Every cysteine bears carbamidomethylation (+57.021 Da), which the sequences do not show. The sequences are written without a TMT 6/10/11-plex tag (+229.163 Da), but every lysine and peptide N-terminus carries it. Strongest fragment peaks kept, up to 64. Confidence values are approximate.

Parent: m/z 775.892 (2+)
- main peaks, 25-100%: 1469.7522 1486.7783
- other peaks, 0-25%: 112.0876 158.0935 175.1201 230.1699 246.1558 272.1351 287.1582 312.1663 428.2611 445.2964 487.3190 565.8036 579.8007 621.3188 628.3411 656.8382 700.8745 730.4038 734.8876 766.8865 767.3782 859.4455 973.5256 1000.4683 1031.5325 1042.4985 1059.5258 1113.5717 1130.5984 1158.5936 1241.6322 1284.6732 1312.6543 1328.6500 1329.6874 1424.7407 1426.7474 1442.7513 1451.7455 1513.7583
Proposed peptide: TRNEEAEVM(ox)AR
Certainty: firm
Other possibilities: nothing close
Monoisotopic mass: 1549.7721 Da | Intensity explained: 27%
Ion assignments: 1130.5984 = a8, 1059.5258 = b7, 175.1201 = y1, 767.3782 = prec-NH3++, 428.2611 = y4-CH4SO, 628.3411 = y6-CH4SO, 579.8007 = b8++, 1042.4985 = b7-NH3, 246.1558 = y2, 1031.5325 = a7, 1000.4683 = y9-CH4SO, 859.4455 = b5, 766.8865 = prec-H2O++, 230.1699 = whole tag, 1241.6322 = b9-CH4SO, 1158.5936 = b8, 112.0876 = immonium R-NH3, 730.4038 = b4, 158.0935 = y1-NH3, 487.3190 = b2

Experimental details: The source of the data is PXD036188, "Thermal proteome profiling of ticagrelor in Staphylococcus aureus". Source species: Staphylococcus aureus. Conditions of this sample: tmt mix: ticagrelor doses and temperatures (2D thermal proteome profiling). Digestion: trypsin. What were the spectra measured on? Q Exactive.